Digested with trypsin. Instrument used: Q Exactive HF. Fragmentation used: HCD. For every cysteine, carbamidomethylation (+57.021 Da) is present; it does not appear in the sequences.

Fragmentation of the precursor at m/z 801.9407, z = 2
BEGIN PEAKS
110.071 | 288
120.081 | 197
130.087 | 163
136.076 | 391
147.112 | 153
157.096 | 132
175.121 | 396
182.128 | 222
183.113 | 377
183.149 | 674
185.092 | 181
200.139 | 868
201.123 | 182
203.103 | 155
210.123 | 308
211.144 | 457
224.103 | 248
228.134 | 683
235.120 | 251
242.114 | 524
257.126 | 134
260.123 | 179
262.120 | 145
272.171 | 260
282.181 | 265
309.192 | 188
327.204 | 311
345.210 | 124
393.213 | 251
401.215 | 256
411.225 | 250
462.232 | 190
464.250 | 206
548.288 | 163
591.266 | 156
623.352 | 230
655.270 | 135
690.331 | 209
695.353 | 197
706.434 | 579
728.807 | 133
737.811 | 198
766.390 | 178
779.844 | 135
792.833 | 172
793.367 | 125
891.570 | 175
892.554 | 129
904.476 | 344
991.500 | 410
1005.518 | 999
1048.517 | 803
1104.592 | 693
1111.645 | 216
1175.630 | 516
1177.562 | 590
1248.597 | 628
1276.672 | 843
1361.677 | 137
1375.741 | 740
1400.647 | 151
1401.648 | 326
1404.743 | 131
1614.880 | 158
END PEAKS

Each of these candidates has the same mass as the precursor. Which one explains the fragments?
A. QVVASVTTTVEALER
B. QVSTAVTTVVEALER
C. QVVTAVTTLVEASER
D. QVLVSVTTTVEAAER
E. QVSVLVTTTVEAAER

QVVTAVTTLVEASER, listed as C. Matches (b and y ions) = 5 for A, 3 for B, 12 for C, 3 for D and 3 for E.

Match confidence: 99%
Peaks accounted for:
m/z 1005.518: y9
m/z 200.139: a2
m/z 1276.672: y12
m/z 1375.741: y13
m/z 1104.592: y10
m/z 228.134: b2
m/z 1175.630: y11
m/z 175.121: y1
m/z 904.476: y8
m/z 327.204: b3
m/z 210.123: b2-H2O
m/z 393.213: y7-H2O++
m/z 411.225: b4-NH3
m/z 690.331: y6
m/z 462.232: y4
m/z 309.192: b3-H2O
m/z 591.266: y5
Likely co-fragmented peptide: GSPLAEGPQAFFPER, 2+, precursor 801.91. Ions: b3 242.114, y3 401.215, y5 695.353, y6 766.390, y8 991.500, y9 1048.517, y10 1177.562, y11 1248.597, y12 1361.677